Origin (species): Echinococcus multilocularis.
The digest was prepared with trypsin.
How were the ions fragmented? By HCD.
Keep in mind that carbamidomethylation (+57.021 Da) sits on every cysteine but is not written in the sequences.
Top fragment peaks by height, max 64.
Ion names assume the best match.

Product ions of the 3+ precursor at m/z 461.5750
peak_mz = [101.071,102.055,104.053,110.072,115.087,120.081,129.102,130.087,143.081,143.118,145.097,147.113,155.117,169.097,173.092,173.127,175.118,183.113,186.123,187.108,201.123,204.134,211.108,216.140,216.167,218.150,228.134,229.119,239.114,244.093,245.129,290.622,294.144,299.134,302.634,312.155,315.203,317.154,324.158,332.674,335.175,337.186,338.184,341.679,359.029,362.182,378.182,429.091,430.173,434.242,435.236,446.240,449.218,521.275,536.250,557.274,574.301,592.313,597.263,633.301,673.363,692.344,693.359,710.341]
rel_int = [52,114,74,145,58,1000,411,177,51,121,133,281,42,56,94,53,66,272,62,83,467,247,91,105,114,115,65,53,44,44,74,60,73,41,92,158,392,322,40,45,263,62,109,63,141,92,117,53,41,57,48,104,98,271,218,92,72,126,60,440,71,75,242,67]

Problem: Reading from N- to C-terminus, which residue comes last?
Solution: Lysine, symbol K.

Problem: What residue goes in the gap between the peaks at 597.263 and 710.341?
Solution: The observed gap, 113.078, agrees with the residue mass of leucine or isoleucine (L/I), 113.084.

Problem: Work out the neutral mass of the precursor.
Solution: 1381.703 Da, found by subtracting 1.00728 from the m/z and multiplying the difference by 3.

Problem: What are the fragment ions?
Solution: 147.113 -> y1 +K | 218.150 -> y2 +A | 315.203 -> y3 +P | 446.240 -> y4 +M | 574.301 -> y5 +Q | 673.363 -> y6 +V | 337.186 -> y6²⁺ | 597.263 -> b5 | 299.134 -> b5²⁺ | 710.341 -> b6 +I | 129.102 -> y1-H2O | 130.087 -> y1-NH3 | 201.123 -> y2-NH3 | 557.274 -> y5-NH3 | 290.622 -> b5-NH3²⁺ | 692.344 -> b6-H2O | 101.071 -> immonium Q | 102.055 -> immonium E | 104.053 -> immonium M | 110.072 -> immonium H

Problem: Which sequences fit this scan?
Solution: KDHESIVQMPAK 0.99

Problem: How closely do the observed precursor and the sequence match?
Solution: Computed m/z 461.5747, giving +0.6 ppm error.